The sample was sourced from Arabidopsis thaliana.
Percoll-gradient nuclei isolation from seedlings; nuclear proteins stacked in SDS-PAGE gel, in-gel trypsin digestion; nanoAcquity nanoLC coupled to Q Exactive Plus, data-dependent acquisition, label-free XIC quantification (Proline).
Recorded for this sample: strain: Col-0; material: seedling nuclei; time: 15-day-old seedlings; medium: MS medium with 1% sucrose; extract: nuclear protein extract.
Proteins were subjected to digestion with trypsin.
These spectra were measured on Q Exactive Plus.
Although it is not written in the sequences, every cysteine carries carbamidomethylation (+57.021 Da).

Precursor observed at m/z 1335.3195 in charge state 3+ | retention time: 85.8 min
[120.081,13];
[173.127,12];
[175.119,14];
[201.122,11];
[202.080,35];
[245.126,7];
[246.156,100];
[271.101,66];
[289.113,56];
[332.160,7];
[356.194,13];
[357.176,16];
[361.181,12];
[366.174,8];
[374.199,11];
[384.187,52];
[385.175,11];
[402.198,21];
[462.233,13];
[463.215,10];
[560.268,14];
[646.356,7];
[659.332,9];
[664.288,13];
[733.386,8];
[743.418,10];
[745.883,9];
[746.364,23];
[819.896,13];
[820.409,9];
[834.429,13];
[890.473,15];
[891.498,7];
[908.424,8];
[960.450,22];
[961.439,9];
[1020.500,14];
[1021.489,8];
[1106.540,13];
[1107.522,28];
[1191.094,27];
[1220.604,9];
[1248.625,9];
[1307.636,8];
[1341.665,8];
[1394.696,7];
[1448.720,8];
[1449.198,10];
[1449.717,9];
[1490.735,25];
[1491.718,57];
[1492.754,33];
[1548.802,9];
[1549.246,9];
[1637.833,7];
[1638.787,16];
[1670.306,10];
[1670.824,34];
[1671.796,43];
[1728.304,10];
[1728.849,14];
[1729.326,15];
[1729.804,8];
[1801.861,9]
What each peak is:
120.081 imm. F
173.127 SI-CO internal
175.119 y1
201.122 SI internal
202.080 b2
245.126 PF internal
246.156 y2
271.101 b3-H2O
289.113 b3
332.160 PFS internal
361.181 y3
374.199 a4
384.187 b4-H2O
385.175 b4-NH3
402.198 b4
462.233 y4
463.215 SIFD internal
560.268 PFSLD internal
646.356 y6
659.332 PFSLDV internal
664.288 b6
733.386 y7
746.364 y15++
819.896 y16++
834.429 y8
908.424 b8
1020.500 y10
1107.522 y11
1191.094 y22++
1220.604 y12
1248.625 y23++
1307.636 y13
1341.665 y24++
1394.696 y14
1448.720 y26++
1449.198 b25++
1491.718 y15
1638.787 y16
1670.824 y30++
1728.304 y31++
1801.861 y32++
Best candidate: SNSIFDPFSLDVWDPFKELQFPSSLSGETSAITN[Deamidated]AR
Chance of being right: 0.99
Close rivals: -
Chemical formula: C181H267N43O60
Calculated mass: 4002.9163 Da
Mass error: +5.1 ppm
Backbone bonds with an ion: 24 of 35
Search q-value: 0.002
From protein: 17.8 kDa class I heat shock protein (HSP17.8, Q9LNW0)
Precursor neutral mass: 4002.937 Da